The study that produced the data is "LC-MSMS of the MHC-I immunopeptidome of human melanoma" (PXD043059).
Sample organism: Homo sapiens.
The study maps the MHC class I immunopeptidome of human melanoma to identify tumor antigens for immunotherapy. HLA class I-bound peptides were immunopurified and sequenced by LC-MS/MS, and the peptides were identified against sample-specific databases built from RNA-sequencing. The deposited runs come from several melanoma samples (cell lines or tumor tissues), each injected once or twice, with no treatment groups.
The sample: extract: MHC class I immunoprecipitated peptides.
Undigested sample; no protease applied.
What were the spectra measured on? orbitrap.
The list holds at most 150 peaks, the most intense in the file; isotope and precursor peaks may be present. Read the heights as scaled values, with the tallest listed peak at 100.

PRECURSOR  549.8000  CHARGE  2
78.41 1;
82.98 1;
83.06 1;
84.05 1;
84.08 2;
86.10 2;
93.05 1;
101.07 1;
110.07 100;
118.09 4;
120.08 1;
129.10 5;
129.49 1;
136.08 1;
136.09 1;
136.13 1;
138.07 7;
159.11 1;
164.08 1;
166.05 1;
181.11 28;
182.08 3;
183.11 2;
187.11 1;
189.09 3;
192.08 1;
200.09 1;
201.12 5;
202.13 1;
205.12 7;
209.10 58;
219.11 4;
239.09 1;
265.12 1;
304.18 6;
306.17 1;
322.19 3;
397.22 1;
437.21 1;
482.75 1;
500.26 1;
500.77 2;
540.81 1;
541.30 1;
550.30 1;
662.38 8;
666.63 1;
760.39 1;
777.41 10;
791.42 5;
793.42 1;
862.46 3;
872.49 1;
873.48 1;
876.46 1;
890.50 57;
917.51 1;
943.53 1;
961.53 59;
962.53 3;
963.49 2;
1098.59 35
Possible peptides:
#1 HAIDRVTTSV (prob. 99%)
Modifications: none | Chemical formula: C46H79N15O16 | Theoretical neutral mass: 1097.5829 Da | Backbone bonds with an ion: 7 of 9 | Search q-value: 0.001 | From protein: Leucine-rich repeat-containing protein 1 (LRRC1, Q9BTT6) | Protein positions: 515-524 | Order not fixed by the main ion series: R5-T7
Identified fragments:
- 86.10: immonium L/I
- 110.07: immonium H
- 118.09: y_1
- 181.11: a_2
- 183.11: internal VT-18
- 187.11: y_2-18
- 189.09: internal TS
- 201.12: internal VT
- 202.13: internal VT M+1
- 205.12: y_2
- 209.10: b_2
- 304.18: b_3-18
- 306.17: y_3
- 322.19: b_3
- 397.22: b_7(2+)
- 437.21: b_4
- 482.75: b_9-17(2+)
- 662.38: y_6
- 760.39: y_7-17
- 777.41: y_7
- 793.42: b_7
- 872.49: y_8-18
- 873.48: y_8-18 M+1
- 876.46: b_8-18
- 890.50: y_8
- 943.53: y_9-18
- 961.53: y_9
- 962.53: y_9 M+1
- 963.49: b_9-18
- 1098.59: prec